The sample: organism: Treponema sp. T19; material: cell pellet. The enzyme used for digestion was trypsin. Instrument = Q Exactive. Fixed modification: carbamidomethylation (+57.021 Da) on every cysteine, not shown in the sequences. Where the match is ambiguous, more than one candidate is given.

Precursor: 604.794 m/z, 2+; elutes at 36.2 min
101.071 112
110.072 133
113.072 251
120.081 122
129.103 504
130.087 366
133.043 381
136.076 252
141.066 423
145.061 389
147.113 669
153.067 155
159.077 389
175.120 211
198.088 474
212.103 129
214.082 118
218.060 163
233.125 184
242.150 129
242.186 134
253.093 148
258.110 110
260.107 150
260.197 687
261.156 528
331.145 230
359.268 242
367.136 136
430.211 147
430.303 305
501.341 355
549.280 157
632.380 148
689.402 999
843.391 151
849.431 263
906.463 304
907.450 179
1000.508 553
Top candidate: ASGSGCGMAAVLK
Chance of being right: 0.99
Could also be: n/a
Modifications: only the fixed ones; Chemical formula: C48H85N15O17S2; Bond coverage: 10 of 12; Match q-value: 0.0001; Protein match: Malonyl CoA-acyl carrier protein transacylase (HMPREF9195_00452, A0AA87NUH3); Position in protein: 132-144; Stretches of unproven order: A1-S2, G3-S4
Peak identities: 147.11 = y1, 260.20 = y2, 359.27 = y3, 430.30 = y4, 501.34 = y5, 632.38 = y6, 689.40 = y7, 849.43 = y8, 906.46 = y9, 159.08 = b2, 129.10 = y1-H2O, 130.09 = y1-NH3, 242.19 = y2-H2O, 141.07 = b2-H2O, 198.09 = b3-H2O, 145.06 = internal-SG, 218.06 = internal-GC, 242.15 = internal-AAV, 260.11 = internal-GMA, 331.15 = internal-GMAA, 133.04 = imm(C(cam))